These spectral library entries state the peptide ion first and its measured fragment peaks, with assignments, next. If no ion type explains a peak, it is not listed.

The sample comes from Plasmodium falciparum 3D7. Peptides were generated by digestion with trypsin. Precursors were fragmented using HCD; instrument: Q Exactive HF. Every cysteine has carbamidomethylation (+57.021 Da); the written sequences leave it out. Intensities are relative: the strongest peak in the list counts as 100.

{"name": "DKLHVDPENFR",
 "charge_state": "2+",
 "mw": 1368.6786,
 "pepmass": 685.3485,
 "m_z": [110.072, 120.081, 158.093, 175.119, 209.140, 223.155, 226.119, 237.135, 244.129, 251.150, 339.203, 350.218, 352.161, 357.213, 419.207, 436.230, 465.247, 466.279, 494.274, 507.245, 563.787, 565.350, 593.345, 627.834, 644.323, 662.326, 708.375, 777.354, 876.422, 1013.482, 1126.570],
 "h": [19.9, 4.9, 2.2, 8.8, 9.6, 3.4, 8.6, 9.9, 8.9, 12.5, 11.6, 3.4, 7.0, 7.0, 2.1, 5.2, 3.2, 8.2, 7.6, 19.5, 2.1, 4.0, 4.2, 2.4, 3.7, 100.0, 5.3, 21.5, 21.3, 15.1, 4.5],
 "label": ["imm. H", "imm. F", "y(1)-17", "y(1)", "internal HV-28", "internal LH-28", "b(2)-18", "internal HV", "b(2)", "internal LH", "b(3)-18", "internal LHV", "internal HVD", "b(3)", "y(3)-17", "y(3)", "internal LHVD", "a(4)", "b(4)", "y(8)^2", "y(9)^2", "a(5)", "b(5)", "y(10)^2", "y(5)-18", "y(5)", "b(6)", "y(6)", "y(7)", "y(8)", "y(9)"]}
Confidence in the match: 99%